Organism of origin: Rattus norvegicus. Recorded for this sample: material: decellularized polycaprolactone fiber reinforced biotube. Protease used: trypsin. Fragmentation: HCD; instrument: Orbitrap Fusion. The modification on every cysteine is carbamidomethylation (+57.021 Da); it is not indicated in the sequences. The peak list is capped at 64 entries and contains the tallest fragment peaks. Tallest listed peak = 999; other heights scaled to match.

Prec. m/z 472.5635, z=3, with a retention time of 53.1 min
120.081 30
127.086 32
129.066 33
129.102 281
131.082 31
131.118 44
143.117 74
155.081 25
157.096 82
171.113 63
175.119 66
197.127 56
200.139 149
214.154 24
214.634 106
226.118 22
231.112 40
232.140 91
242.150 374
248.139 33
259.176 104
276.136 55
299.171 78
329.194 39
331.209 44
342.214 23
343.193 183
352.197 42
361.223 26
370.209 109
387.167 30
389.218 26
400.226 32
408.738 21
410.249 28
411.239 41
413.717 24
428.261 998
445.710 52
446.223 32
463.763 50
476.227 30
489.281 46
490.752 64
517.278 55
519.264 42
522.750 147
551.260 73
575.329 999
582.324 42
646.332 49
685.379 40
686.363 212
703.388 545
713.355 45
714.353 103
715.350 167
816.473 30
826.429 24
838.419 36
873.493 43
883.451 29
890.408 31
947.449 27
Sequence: GVSAGPGPM[+15.9949]GLM[+15.9949]GPR - 90%
Modified residues: oxidation on M9 and oxidation on M12 | Chemical formula: C58H98N18O19S2 | Theoretical neutral mass: 1414.6697 Da | Precursor mass error: -0.7 ppm | Backbone bonds with an ion: 9 of 14 | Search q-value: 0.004 | From protein: Collagen alpha-2(I) chain (Col1a2, P02466) | Protein positions: 91-105 | Stretches of unproven order: G1-V2, S3-A4, P8-M9, G10-L11, G13-P14
Explained peaks: 129.102 -> a2 | 157.096 -> b2 | 175.119 -> y1 | 226.118 -> b3-H2O | 329.194 -> y3 | 413.717 -> y8-CH4SO++ | 445.710 -> y8++ | 476.227 -> y4 | 490.752 -> y10-CH4SO++ | 519.264 -> y11-CH4SO++ | 522.750 -> y10++ | 551.260 -> y11++ | 646.332 -> y6 | 890.408 -> y8 | 947.449 -> y9